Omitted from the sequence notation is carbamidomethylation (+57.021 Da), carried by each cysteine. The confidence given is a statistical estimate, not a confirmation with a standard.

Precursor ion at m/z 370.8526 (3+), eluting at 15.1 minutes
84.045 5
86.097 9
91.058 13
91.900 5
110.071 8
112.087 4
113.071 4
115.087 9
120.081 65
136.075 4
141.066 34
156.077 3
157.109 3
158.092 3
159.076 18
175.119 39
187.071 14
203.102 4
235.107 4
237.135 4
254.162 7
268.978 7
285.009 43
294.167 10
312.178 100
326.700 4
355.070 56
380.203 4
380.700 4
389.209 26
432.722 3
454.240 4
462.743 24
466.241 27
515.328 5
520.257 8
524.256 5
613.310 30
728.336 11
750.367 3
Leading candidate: ADFPRPDHR
Confidence: very strong, 99%
Mods: none | Formula: C48H71N17O14 | Theoretical neutral mass: 1109.5366 Da | Mass error: -0.6 ppm | Share of listed intensity explained: 59% | Backbone bonds with an ion: 6 of 8 | Protein: Scaffold attachment factor B2 (SAFB2, Q14151) | Location: 756-764 | Organism: Homo sapiens | Neutral mass: 1109.536 Da
Fragment annotation: immonium H = 110.071, immonium R-NH3 = 112.087, immonium F = 120.081, y1-H2O = 157.109, y1-NH3 = 158.092, a2 = 159.076, y1 = 175.119, b2 = 187.071, int PR = 254.162, y2-H2O = 294.167, y2 = 312.178, y6-H2O++ = 380.203, y6-NH3++ = 380.700, y6++ = 389.209, y7++ = 462.743, int PRPD = 466.241, y8++ = 520.257, y4 = 524.256

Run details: Organism(s): Homo sapiens. Digest: trypsin. Fragmentation used: HCD.